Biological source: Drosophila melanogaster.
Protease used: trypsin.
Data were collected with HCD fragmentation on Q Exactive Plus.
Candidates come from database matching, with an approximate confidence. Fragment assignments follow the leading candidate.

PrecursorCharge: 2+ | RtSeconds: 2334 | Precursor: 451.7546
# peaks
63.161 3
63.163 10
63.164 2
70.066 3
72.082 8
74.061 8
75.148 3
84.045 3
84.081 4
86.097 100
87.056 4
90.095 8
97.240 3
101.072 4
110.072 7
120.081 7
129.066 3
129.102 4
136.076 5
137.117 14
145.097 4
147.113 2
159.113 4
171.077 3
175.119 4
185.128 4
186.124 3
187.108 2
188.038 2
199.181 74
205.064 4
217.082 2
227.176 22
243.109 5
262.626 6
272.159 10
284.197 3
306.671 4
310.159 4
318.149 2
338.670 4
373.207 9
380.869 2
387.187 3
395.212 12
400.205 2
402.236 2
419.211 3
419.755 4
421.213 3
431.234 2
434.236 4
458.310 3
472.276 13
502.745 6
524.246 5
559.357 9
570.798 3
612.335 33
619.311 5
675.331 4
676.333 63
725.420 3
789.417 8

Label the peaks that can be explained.
185.13 (y1); 272.16 (y2); 373.21 (y3); 472.28 (y4); 619.31 (y5); 310.16 (y5++); 676.33 (y6); 338.67 (y6++); 789.42 (y7); 395.21 (y7++); 227.18 (b2); 284.20 (b3); 431.23 (b4); 612.34 (y6-CH4SO); 306.67 (y6-CH4SO++); 725.42 (y7-CH4SO); 199.18 (a2); 419.76 (precursor-CH4SO++); 205.06 (GM(+15.99) internal); 318.15 (LGM(+15.99) internal); 72.08 (immonium V); 74.06 (immonium T); 86.10 (immonium L/I)

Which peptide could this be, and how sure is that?
LLGM(+15.99)VTSR(+10.01)
How sure: very strong

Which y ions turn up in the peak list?
y1, y2, y3, y4, y5, y6 and y7.

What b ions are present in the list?
b2, b3 and b4.

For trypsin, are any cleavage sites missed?
None present.

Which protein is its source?
Inosine-5'-monophosphate dehydrogenase (ras, Q07152), residues 176 to 183; number of other genes with the same peptide: 1.